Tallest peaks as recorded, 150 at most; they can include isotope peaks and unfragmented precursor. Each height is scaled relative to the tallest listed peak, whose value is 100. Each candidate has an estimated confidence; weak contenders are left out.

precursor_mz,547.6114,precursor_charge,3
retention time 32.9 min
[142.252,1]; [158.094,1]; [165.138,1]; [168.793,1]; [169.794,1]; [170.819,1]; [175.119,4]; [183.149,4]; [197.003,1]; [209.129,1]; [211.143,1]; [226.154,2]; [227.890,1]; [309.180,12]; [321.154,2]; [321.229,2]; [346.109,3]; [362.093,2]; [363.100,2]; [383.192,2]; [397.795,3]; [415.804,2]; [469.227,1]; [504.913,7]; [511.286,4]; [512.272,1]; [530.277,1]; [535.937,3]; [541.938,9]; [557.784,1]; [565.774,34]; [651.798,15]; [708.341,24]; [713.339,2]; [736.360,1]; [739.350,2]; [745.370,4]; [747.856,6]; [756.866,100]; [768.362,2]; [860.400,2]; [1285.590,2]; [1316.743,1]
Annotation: 175.119 y1, 469.227 y3, 745.370 y5, 860.400 y6, 565.774 y8(2+), 651.798 y10(2+), 708.341 y11(2+), 756.866 y12(2+), 504.913 y12(3+), 226.154 b2, 511.286 b5, 158.094 y1-NH3, 321.154 y2-NH3, 747.856 y12-H2O(2+), 209.129 b2-NH3, 321.229 b3-H2O, 541.938 precursor-NH3(3+), 183.149 int. PL-CO, 211.143 int. PL, 383.192 int. PLGD
Putative IDs: {"KPLGDNRDIYMYR": "high"}
Chemical formula: C72H113N21O21S
Error: -1.0 ppm
Explained intensity: 83%
Bond coverage: 8 of 12
Residues whose order the peaks leave open: G4-D5, N6-R7, I9-Y10, M11-Y12

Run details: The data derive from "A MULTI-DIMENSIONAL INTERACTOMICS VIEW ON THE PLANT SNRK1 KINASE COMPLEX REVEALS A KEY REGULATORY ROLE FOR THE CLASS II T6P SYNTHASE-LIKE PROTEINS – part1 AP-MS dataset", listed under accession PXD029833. The biological material was derived from Arabidopsis thaliana. For digestion, trypsin was used.